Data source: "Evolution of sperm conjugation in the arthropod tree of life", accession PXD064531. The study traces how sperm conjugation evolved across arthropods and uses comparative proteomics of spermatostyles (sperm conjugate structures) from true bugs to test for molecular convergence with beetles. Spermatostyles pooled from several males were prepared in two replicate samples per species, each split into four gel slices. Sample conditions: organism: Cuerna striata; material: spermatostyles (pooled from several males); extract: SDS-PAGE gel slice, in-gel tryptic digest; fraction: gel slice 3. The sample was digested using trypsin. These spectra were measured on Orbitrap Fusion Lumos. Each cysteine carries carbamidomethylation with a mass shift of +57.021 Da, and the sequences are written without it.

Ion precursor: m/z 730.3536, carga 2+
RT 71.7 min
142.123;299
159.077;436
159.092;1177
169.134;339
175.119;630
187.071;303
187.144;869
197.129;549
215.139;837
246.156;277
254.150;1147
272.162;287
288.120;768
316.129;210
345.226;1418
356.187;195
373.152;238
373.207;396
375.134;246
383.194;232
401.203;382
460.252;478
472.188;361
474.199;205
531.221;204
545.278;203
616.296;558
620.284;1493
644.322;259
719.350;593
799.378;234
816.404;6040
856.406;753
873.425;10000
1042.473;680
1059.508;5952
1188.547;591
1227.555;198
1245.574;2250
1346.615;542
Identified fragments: 159.077 internal TG, 159.092 imm(W), 175.119 y1, 187.071 internal GE, 187.144 a2, 197.129 b2-H2O, 215.139 b2, 246.156 y2, 254.150 b3-H2O, 272.162 b3, 288.120 internal TGE, 316.129 internal EW, 345.226 y3, 373.152 internal GEW, 373.207 a4, 375.134 internal VCD, 383.194 b4-H2O, 401.203 b4, 460.252 y4, 472.188 internal PVCD, 474.199 internal TGEW, 620.284 y5, 719.350 y6, 799.378 y7-NH3, 816.404 y7, 856.406 y8-NH3, 873.425 y8, 1042.473 y9-NH3, 1059.508 y9, 1188.547 y10, 1227.555 y11-H2O, 1245.574 y11, 1346.615 y12
Shortlist:
  LTGEWGPVCDVAR [99%]
Elemental formula: C63H98N18O20S; Theoretical neutral mass: 1458.6925 Da; Mass error: +0.1 ppm; Matched intensity: 95%; Bond coverage: 12 of 12; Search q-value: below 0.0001; Order not shown by the fragments: none